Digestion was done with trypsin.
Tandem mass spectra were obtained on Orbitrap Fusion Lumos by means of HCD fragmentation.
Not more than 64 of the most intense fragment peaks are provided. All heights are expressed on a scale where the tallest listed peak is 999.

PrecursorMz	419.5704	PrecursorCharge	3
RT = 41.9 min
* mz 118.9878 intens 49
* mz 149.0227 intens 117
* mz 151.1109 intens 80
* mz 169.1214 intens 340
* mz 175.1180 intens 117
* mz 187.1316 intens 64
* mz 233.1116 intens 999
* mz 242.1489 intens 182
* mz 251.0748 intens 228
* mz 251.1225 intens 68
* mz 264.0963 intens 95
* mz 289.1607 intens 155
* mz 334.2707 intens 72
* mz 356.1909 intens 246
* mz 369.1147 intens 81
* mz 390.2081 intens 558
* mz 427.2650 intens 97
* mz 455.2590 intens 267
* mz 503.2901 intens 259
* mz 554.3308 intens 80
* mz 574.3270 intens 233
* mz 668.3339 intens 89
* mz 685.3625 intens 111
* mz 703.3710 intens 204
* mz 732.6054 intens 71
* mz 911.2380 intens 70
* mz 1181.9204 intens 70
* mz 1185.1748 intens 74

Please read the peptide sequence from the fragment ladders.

Neutral mass 1255.689 Da (precursor m/z 419.5704, 3+).

y ladder, read from the C-terminal end, beginning with water plus a proton (19.018):
y1 175.1180: +156.1002 = R
y2 289.1607: +114.0427 = N
y3 390.2081: +101.0474 = T
y4 503.2901: +113.0820 = L/I
y5 574.3270: +71.0369 = A
y6 703.3710: +129.0440 = E
Remaining mass between the last y ion and MH+: 553.33 = a gap of unknown composition

Take a proton (1.007) as the start and read the b series from the N-terminus:
b2 242.1489: +241.1416 = a gap that could be L/I + Q
b3 356.1909: +114.0420 = N
b4 455.2590: +99.0681 = V
b5 554.3308: +99.0718 = V

The steps fix (241.1416 Da)NVVEALTNR, where a mass stands for residues that they leave open. L is written for L/I.

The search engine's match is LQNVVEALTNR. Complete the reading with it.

241.1416: LQ, 241.143 by calculation
Total: 1255.688 Da calculated, 1255.689 Da from the precursor.

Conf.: 99%
Annotated peaks:
175.1180  y1+
242.1489  b2+
289.1607  y2+
356.1909  b3+
390.2081  y3+
427.2650  a4+
455.2590  b4+
503.2901  y4+
554.3308  b5+
574.3270  y5+
685.3625  y6-H2O+
703.3710  y6+